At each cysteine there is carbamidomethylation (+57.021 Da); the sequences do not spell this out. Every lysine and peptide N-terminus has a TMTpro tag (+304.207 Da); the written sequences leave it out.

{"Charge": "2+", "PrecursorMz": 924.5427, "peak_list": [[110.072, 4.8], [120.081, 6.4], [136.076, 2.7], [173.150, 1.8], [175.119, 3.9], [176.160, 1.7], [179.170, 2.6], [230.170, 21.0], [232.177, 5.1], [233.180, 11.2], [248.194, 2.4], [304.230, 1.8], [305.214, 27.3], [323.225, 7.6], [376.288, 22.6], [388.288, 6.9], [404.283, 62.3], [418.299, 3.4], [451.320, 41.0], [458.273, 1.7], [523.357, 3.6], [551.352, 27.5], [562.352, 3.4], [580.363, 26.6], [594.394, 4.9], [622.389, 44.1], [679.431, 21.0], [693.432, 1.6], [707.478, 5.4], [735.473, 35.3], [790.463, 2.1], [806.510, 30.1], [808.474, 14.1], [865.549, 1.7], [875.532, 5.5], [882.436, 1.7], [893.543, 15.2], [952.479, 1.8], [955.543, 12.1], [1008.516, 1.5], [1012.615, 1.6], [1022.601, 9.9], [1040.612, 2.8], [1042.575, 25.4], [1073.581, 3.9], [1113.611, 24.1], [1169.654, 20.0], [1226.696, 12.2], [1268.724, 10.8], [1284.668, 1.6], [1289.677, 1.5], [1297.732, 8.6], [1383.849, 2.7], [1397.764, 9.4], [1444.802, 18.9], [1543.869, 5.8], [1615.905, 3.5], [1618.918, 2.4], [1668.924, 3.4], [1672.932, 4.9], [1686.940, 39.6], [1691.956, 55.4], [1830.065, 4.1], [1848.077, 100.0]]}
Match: VFALASFEVEK
Probability correct: 99%
Modifications: only the fixed ones; Chemical formula: C75[13C]14H140N14[15N]4O23; Monoisotopic mass: 1847.0690 Da; Explained intensity: 75%; Bonds covered: 10 of 10; Protein: Protein LZIC (LZIC, A0A9F2KTD0); Residues: 177-187; Species: Python bivittatus
Fragment ions: 451.320 is y1, 580.363 is y2, 679.431 is y3, 808.474 is y4, 955.543 is y5, 1042.575 is y6, 1113.611 is y7, 1226.696 is y8, 1297.732 is y9, 1444.802 is y10, 404.283 is b1, 551.352 is b2, 622.389 is b3, 735.473 is b4, 806.510 is b5, 893.543 is b6, 1040.612 is b7, 1169.654 is b8, 1268.724 is b9, 1397.764 is b10, 562.352 is y2-18, 790.463 is y4-18, 875.532 is b6-18, 1022.601 is b7-18, 376.288 is a1, 523.357 is a2, 594.394 is a3, 707.478 is a4, 865.549 is a6, 1012.615 is a7, 1848.077 is precursor, 120.081 is F immonium, 305.214 is intact tag

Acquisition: Taxonomy: Python bivittatus. Sample conditions: material: heart ventricle tissue; mixed: pooled feeding timepoints (TMT multiplex). The protein sample was treated with trypsin for digestion. The instrument in this experiment was Q Exactive HF-X. Note that fragments of known charge are reported as if singly charged.